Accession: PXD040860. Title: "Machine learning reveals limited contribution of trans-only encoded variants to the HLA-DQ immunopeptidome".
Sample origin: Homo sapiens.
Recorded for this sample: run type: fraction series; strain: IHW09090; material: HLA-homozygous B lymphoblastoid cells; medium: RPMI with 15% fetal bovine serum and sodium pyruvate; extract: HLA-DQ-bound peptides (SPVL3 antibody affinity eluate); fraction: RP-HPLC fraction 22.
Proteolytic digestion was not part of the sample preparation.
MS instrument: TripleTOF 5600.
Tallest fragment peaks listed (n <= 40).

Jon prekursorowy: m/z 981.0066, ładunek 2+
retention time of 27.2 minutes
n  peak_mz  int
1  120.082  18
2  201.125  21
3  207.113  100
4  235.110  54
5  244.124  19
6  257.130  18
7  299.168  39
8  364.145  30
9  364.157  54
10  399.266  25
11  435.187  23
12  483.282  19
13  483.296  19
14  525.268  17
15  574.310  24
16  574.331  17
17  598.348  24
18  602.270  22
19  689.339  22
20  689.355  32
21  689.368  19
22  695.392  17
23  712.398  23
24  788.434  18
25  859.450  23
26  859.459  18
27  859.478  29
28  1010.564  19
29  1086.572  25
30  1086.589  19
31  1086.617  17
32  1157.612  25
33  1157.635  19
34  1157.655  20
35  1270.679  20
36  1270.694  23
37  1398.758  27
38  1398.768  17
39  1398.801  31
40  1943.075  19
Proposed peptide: SFEAQGALANIAVDKANLE - very strong, 99%
Modified residues: none; Chemical formula: C85H137N23O30; Calculated mass: 1959.9902 Da; Intensity explained: 42%; Bonds covered: 10 of 18; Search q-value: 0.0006; Source protein: HLA class II histocompatibility antigen, DR alpha chain (HLA-DRA, P01903); Location: 78-96; Species: Homo sapiens; Neutral mass: 1959.999 Da; Residues the ladder does not order: S1-F2, G6-A7, N10-I11, A12-V13, K15-E19
Assignments:
| m/z | ion |
|---|---|
| 120.082 | imm. F |
| 207.113 | a2 |
| 235.110 | b2 |
| 299.168 | LAN internal |
| 364.145 | b3 |
| 435.187 | b4 |
| 574.310 | y5 |
| 689.339 | y6 |
| 859.450 | y8 |
| 1086.572 | y10 |
| 1157.612 | y11 |
| 1270.694 | y12 |
| 1398.758 | y14 |